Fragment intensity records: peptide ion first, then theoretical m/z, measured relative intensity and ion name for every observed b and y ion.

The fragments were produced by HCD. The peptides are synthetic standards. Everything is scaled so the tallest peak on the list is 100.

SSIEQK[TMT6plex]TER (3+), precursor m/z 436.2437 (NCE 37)
175.071	9	b2
175.119	34	y1
304.162	3	y2
381.737	13	y4++
405.209	8	y3
445.766	39	y5++
502.285	3	b7++
510.288	100	y6++
566.830	44	y7++
610.346	12	y8++

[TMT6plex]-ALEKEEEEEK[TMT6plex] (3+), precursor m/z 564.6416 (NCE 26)
301.207	8	b1
376.276	95	y1
400.739	30	b5++
414.291	16	b2
465.261	53	b6++
505.318	78	y2
529.782	40	b7++
543.334	100	b3
575.295	8	y7++
594.303	34	b8++
634.361	79	y3
658.825	22	b9++
671.429	24	b4
763.404	52	y4
800.472	18	b5
892.446	20	y5
1021.489	10	y6

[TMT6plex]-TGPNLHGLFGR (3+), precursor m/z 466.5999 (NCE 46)
175.119	29	y1
232.140	8	y2
331.218	30	b1
343.690	3	y6++
379.209	12	y3
388.239	100	b2
453.753	2	b7++
457.254	1	y8++
485.292	3	b3
492.293	11	y4
549.314	59	y5
599.335	84	b4
686.373	14	y6
712.419	10	b5
799.457	2	y7
913.500	1	y8

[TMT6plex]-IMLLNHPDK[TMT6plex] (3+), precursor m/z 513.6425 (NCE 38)
294.681	24	y3++
343.254	17	b1
363.211	6	y4++
376.276	50	y1
420.232	1	y5++
474.295	29	b2
476.286	4	b6++
476.774	2	y6++
491.303	32	y2
582.326	1	b8++
587.379	49	b3
588.355	100	y3
598.837	1	y8++
700.463	36	b4
725.414	2	y4
814.506	41	b5
839.457	1	y5
951.565	1	b6
952.541	1	y6

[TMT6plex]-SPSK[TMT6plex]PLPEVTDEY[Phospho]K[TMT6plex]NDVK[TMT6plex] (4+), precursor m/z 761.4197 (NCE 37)
317.202	40	b1
376.276	55	y1
429.776	49	b4++
475.344	50	y2
478.302	6	b5++
501.287	6	b3
531.340	6	y5++
534.845	100	b6++
590.371	8	y3
647.892	26	b8++
652.854	9	y6++
697.426	14	b9++
704.414	13	y4
717.376	22	y7++
747.950	5	b10++
774.889	6	y8++
780.422	7	b14+++
805.464	26	b11++
825.413	12	y9++
856.778	23	b16+++
858.545	6	b4
869.985	6	b12++
874.947	10	y10++
889.801	6	b17+++
909.492	18	y17+++
987.995	35	y12++
1068.682	8	b6
1093.063	9	y14++

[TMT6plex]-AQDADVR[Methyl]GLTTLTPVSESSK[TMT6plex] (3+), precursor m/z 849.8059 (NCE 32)
301.207	6	b1
376.276	3	y1
429.266	2	b2
463.308	3	y2
481.771	9	y7++
500.275	4	b7++
528.785	1	b8++
532.295	1	y8++
544.293	15	b3
550.340	8	y3
615.330	2	b4
635.851	2	b10++
679.382	3	y4
686.375	4	b11++
730.357	73	b5
742.917	5	b12++
766.414	12	y5
793.441	18	b13++
829.425	3	b6
841.967	2	b14++
859.996	1	y14++
865.483	2	y6
891.502	5	b15++
909.530	100	y15++
935.018	2	b16++
962.536	21	y7
999.542	2	b7
1002.562	10	y17++
1043.055	1	b18++
1060.076	2	y18++
1063.583	4	y8
1176.667	1	y9
1277.715	1	y10
1548.868	2	y13
1585.875	1	b13

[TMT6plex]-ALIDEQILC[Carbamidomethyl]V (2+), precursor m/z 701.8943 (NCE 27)
278.117	100	y2
391.201	25	y3
414.291	3	b2
504.285	3	y4
527.375	12	b3
642.402	14	b4
771.445	11	b5
899.504	91	b6
1012.588	66	b7
1125.672	71	b8

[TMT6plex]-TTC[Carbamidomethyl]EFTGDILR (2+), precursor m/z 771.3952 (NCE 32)
175.119	49	y1
288.203	5	y2
331.218	25	b1
401.287	85	y3
432.266	10	b2
573.336	6	y5
592.296	7	b3
674.383	6	y6
721.339	28	b4
821.452	16	y7
868.407	19	b5
950.494	8	y8
969.455	7	b6
1026.476	6	b7
1110.525	15	y9
1141.503	100	b8
1211.573	26	y10
1254.587	19	b9
1367.671	17	b10

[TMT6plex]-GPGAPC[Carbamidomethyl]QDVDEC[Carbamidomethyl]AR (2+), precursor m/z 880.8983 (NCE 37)
175.119	27	y1
246.156	8	y2
287.192	45	b1
384.244	4	b2
406.187	26	y3
441.266	33	b3
512.303	99	b4
535.229	100	y4
609.356	2	b5
625.250	10	y10++
650.256	11	y5
737.806	8	y13++
749.325	64	y6
769.386	10	b6
864.352	10	y7
897.445	8	b7
992.410	7	y8
1012.472	42	b8
1111.540	7	b9
1152.441	7	y9
1226.567	27	b10
1249.494	58	y10
1320.531	7	y11
1355.610	7	b11
1377.552	7	y12
1474.605	21	y13
1515.641	4	b12

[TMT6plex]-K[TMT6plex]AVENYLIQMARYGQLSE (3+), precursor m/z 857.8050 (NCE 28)
148.060	6	y1
235.092	24	y2
329.736	2	b2++
348.177	7	y3
379.270	8	b3++
443.792	13	b4++
476.235	2	y4
500.813	18	b5++
533.257	1	y5
582.345	58	b6++
587.428	3	b1
591.782	2	y10++
638.887	100	b7++
695.429	61	b8++
696.320	6	y6
759.458	47	b9++
824.978	17	b10++
860.497	10	b11++
886.576	2	b4
923.458	22	y8
938.548	16	b12++
1000.619	3	b5
1020.079	9	b13++
1048.590	6	b14++
1054.499	20	y9
1112.619	26	b15++
1163.682	4	b6
1169.161	18	b16++
1182.557	30	y10
1212.677	3	b17++
1276.767	4	b7
1295.641	18	y11
1389.851	2	b8
1408.725	6	y12

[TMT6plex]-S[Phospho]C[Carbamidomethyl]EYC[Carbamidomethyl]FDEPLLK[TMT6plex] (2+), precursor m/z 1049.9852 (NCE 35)
376.276	100	y1
397.169	15	b1
489.360	48	y2
686.242	10	b3
699.497	97	y4
828.539	69	y5
849.305	16	b4
943.566	18	y6
1090.635	19	y7
1250.665	15	y8
1271.431	13	b7
1400.474	11	b8

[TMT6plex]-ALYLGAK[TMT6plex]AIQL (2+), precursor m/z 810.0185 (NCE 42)
132.102	1	y1
260.160	2	y2
301.207	100	b1
414.291	61	b2
577.355	39	b3
588.381	27	b7++
623.900	21	b8++
680.442	7	b9++
690.439	14	b4
744.471	3	b10++
747.460	14	b5
801.540	5	y5
818.497	10	b6
872.577	2	y6
929.598	8	y7
1042.682	4	y8
1175.755	2	b7
1205.745	5	y9
1318.830	1	y10

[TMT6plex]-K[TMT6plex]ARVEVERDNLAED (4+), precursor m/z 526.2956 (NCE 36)
134.045	42	y1
263.087	5	y2
272.194	1	b3+++
334.124	1	y3
348.231	6	b5+++
424.268	2	b7+++
476.301	2	b8+++
514.644	18	b9+++
552.658	36	b10+++
590.353	41	b11+++
614.032	100	b12+++
635.898	2	b7++
657.046	57	b13+++
828.483	1	b10++
1060.491	1	y9